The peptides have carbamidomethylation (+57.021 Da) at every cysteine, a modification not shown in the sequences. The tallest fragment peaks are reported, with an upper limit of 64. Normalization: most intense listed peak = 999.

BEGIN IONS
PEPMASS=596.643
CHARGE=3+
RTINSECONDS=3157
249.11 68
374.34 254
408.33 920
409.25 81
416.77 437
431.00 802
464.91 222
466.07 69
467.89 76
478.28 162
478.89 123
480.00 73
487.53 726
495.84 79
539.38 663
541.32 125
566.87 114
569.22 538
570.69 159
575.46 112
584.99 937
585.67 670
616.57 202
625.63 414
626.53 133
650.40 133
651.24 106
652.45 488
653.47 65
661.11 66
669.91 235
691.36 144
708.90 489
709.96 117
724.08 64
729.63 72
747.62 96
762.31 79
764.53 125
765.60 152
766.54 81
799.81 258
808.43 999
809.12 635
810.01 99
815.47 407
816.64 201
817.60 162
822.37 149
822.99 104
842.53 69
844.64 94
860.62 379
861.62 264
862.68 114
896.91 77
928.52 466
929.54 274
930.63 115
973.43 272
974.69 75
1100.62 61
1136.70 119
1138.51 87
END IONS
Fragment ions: 374.34 b_7++ | 408.33 y_3+ | 409.25 y_3+ isotope | 431.00 b_8++ | 464.91 y_7++ | 487.53 b_9++ | 539.38 y_4+ | 569.22 b_10++ | 616.57 b_11-H2O++ | 625.63 b_11++ | 650.40 b_6+ | 652.45 y_5+ | 653.47 y_5+ isotope | 747.62 b_7+ | 764.53 b_13++ | 808.43 y_13++ | 815.47 y_6+ | 816.64 y_6+ isotope | 842.53 b_8-H2O+ | 860.62 b_8+ | 861.62 b_8+ isotope | 928.52 y_7+ | 929.54 y_7+ isotope | 1136.70 b_10+
Peptide matches:
- TASIYNPIIYIMM[+15.9949]NK: 85%
- TASIYNPIIYIM[+15.9949]MNK: 10%
Too few site-determining ions to place the modification firmly.
Chemical formula: C81H130N18O23S2; Calculated monoisotopic mass: 1786.8998 Da; Bonds covered: 9 of 14; From protein: Rhodopsin (Rho, P51489); Residues: 297-311

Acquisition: Sample origin: Rattus norvegicus. Recorded for this sample: strain: Brown Norway; material: retina. enzyme=trypsin. The mass spectrometer used for acquisition was LTQ Orbitrap Velos. Low-resolution MS/MS; allow 0.5 m/z on fragment masses.